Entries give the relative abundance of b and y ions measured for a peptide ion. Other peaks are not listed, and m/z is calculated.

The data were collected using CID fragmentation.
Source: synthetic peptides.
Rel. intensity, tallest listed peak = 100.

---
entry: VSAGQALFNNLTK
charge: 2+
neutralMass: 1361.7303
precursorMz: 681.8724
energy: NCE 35
mz_values: [248.160,258.145,315.166,361.245,368.703,425.245,443.225,475.287,514.262,524.793,553.304,589.330,627.346,632.338,736.399,774.414,849.483,888.457,920.520,1002.500,1048.579,1105.600,1115.584,1176.637,1216.632,1263.669]
intensity_values: [9,1,2,4,1,5,12,14,16,2,5,89,29,15,100,15,77,8,79,5,13,23,15,10,10,1]
assignment: ["y2","b3","b4","y3","y6²⁺","y7²⁺","b5","y4","b6","y9²⁺","y10²⁺","y5","b7","y12²⁺","y6","b8","y7","b9","y8","b10","y9","y10","b11","y11","b12","y12"]

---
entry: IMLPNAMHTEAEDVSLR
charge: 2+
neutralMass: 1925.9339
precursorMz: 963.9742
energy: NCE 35
mz_values: [288.203,358.216,375.235,454.728,455.269,459.730,474.303,505.252,510.254,569.312,569.773,578.783,589.330,640.349,679.822,718.373,727.326,736.844,771.389,776.860,789.410,820.376,841.912,876.918,907.432,908.448,918.453,1009.496,1019.500,1138.538,1156.559,1209.575,1287.600,1338.618,1358.637,1453.645,1472.680,1552.713,1569.733,1639.745,1682.817,1752.829]
intensity_values: [1,2,9,1,1,1,35,1,4,2,2,3,16,7,6,10,1,7,8,49,22,1,100,2,12,22,22,7,46,15,70,7,36,11,9,28,7,10,39,2,4,3]
assignment: ["y2","b3","y3","b8²⁺","b4","y8²⁺","y4","b9²⁺","y9²⁺","b5","b10²⁺","y10²⁺","y5","b6","y12²⁺","y6","b13²⁺","y13²⁺","b7","b14²⁺","y7","b15²⁺","y15²⁺","b16²⁺","y16²⁺","b8","y8","b9","y9","b10","y10","b11","y11","b12","y12","b13","y13","b14","y14","b15","y15","b16"]

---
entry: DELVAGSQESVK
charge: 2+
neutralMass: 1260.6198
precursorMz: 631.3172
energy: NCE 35
mz_values: [245.077,246.181,333.213,339.177,358.161,403.206,452.740,457.229,462.256,509.282,528.266,573.804,585.288,590.314,672.320,677.346,734.368,800.378,805.405,904.473,929.421,1016.453,1017.557,1115.521]
intensity_values: [15,2,4,1,38,1,1,43,4,12,30,2,8,6,5,10,59,3,100,28,5,3,6,10]
assignment: ["b2","y2","y3","y6²⁺","b3","y8²⁺","y9²⁺","b4","y4","y10²⁺","b5","y11²⁺","b6","y5","b7","y6","y7","b8","y8","y9","b9","b10","y10","b11"]

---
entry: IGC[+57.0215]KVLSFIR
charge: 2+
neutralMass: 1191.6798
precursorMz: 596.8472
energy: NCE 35
mz_values: [171.113,175.119,288.203,318.197,331.143,336.199,379.715,431.779,435.271,453.249,459.238,511.794,522.303,540.305,558.307,635.388,671.391,734.456,758.423,862.551,905.491,1018.575,1022.582,1079.603]
intensity_values: [1,3,4,1,26,1,1,4,12,1,16,51,42,54,30,100,18,89,6,31,5,9,3,2]
assignment: ["b2","y1","y2","y5²⁺","b3","b6²⁺","b7²⁺","y7²⁺","y3","b8²⁺","b4","y8²⁺","y4","y9²⁺","b5","y5","b6","y6","b7","y7","b8","b9","y8","y9"]

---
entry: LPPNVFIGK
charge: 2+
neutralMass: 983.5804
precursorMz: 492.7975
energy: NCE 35
mz_values: [147.113,204.134,211.144,232.647,308.197,317.218,387.729,422.240,436.255,464.287,521.308,563.355,668.377,677.398,774.451,781.461,838.482,871.504]
intensity_values: [1,1,18,1,1,1,18,1,100,3,1,1,1,2,96,2,1,3]
assignment: ["y1","y2","b2","y4²⁺","b3","y3","y7²⁺","b4","y8²⁺","y4","b5","y5","b6","y6","y7","b7","b8","y8"]